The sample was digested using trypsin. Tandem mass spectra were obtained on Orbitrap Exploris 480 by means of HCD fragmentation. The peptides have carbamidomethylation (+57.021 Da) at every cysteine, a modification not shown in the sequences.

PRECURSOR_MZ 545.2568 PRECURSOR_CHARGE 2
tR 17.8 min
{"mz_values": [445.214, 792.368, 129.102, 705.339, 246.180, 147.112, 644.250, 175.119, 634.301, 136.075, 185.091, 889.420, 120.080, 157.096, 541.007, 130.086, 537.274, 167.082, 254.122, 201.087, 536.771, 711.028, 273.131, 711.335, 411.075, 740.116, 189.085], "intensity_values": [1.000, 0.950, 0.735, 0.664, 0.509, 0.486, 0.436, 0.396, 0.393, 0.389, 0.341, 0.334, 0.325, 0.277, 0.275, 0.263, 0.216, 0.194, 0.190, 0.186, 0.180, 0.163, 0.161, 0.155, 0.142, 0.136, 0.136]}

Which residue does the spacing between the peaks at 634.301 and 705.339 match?
The match is alanine (A): gap 71.038, residue mass 71.037.

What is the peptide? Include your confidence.
[+42.0106]-ASPSASADDVK
How sure: 99%

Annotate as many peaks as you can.
147.112: y1; 246.180: y2; 634.301: y6; 705.339: y7; 792.368: y8; 889.420: y9; 445.214: y9^2; 201.087: b2; 129.102: y1-H2O; 130.086: y1-NH3; 157.096: SP-CO internal; 167.082: SP-H2O internal; 185.091: SP internal

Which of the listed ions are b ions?
b2.

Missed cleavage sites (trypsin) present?
No, none.

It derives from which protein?
Protein phosphatase inhibitor 2 (szy-2, Q9N537), residues 2 to 12.

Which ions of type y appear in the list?
y1, y2, y6, y7, y8 and y9.